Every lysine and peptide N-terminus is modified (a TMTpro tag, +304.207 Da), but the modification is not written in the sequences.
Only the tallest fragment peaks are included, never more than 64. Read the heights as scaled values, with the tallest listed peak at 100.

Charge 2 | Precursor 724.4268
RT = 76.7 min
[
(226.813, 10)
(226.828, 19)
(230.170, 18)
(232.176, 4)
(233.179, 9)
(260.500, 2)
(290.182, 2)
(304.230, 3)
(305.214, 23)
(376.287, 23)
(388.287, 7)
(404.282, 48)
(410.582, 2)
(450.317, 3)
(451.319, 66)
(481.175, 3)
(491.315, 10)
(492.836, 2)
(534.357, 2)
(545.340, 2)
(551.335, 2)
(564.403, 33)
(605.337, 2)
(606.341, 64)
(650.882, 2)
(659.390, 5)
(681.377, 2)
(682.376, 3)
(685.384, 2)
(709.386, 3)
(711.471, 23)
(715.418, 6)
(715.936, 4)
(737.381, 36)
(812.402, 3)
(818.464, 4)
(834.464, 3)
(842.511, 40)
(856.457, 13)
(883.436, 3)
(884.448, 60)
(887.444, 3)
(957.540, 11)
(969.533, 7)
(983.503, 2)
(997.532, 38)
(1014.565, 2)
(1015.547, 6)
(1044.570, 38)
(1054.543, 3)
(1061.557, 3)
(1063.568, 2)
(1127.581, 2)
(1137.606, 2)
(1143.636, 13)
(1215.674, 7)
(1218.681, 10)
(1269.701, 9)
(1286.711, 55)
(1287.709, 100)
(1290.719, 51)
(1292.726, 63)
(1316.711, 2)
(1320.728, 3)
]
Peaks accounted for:
305.214 intact tag
376.287 a1
404.282 b1
451.319 y1
481.175 internal SDMF
491.315 b2
564.403 y2
606.341 b3
709.386 a4
711.471 y3
715.418 p-H2O++
737.381 b4
842.511 y4
856.457 a5
884.448 b5
957.540 y5
969.533 a6
997.532 b6
1044.570 y6
Sequences that fit:
1. VSDMFLK (prob. 99%)
Formula: C54[13C]14H112N10[15N]4O17S; Calculated mass: 1446.8402 Da; Explained intensity: 54%; Bonds covered: 6 of 6; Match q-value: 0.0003; Source protein: Carboxyl-terminal protease (ctpA, Q6MRC0); Taxon: Bdellovibrio bacteriovorus

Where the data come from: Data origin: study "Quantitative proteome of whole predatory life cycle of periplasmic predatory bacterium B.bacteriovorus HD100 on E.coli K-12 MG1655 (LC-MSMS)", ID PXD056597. The sample comes from Bdellovibrio bacteriovorus HD100. Recorded for this sample: strain: HD100 and K-12 MG1655; material: cell pellet; genotype: wild type; medium: Ca/HEPES buffer. Peptides were generated by digestion with trypsin. The mass spectrometer used for acquisition was Orbitrap Fusion Lumos.